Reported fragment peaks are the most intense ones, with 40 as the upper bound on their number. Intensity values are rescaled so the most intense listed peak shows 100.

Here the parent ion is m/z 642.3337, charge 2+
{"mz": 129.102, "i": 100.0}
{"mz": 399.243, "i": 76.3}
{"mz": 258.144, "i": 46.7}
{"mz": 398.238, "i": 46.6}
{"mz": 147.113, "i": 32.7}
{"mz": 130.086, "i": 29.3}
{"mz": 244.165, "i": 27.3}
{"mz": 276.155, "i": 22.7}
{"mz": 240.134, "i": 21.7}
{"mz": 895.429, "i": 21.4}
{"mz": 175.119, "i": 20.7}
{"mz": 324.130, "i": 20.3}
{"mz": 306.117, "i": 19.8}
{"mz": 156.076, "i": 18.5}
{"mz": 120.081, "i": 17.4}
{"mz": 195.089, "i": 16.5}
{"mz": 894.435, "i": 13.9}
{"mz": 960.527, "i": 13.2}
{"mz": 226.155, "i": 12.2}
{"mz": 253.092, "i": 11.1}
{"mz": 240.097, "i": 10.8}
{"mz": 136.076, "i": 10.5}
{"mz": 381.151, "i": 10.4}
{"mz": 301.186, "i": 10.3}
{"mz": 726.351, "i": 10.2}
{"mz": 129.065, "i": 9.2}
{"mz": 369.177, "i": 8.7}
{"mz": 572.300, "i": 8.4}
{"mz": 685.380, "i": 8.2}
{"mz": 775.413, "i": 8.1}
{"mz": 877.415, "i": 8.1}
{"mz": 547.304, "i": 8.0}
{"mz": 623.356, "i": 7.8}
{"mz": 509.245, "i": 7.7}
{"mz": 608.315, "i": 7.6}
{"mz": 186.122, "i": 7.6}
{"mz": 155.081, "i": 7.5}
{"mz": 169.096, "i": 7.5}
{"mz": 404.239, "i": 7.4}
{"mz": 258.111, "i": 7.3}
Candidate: ADHGKVESAIEK
Probability: 99%
Modifications: none
Calculated monoisotopic mass: 1282.6517 Da
Precursor mass error: +0.9 ppm
Order taken from the database: A1-H3, S8-A9
Annotated peaks:
129.102 y1-H2O
258.144 y2-H2O
147.113 y1
130.086 y1-NH3
276.155 y2
895.429 b9
324.130 b3
306.117 b3-H2O
960.527 y9
381.151 b4
369.177 b7++
775.413 y7
877.415 b9-H2O
547.304 y5
509.245 b5
608.315 b6

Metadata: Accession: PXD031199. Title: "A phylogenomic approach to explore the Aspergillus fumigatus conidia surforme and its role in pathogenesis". The sample: material: conidial surface peptides (trypsin shaving); medium: potato dextrose agar. Proteolysis was carried out with trypsin. Tandem mass spectra were obtained on Q Exactive HF.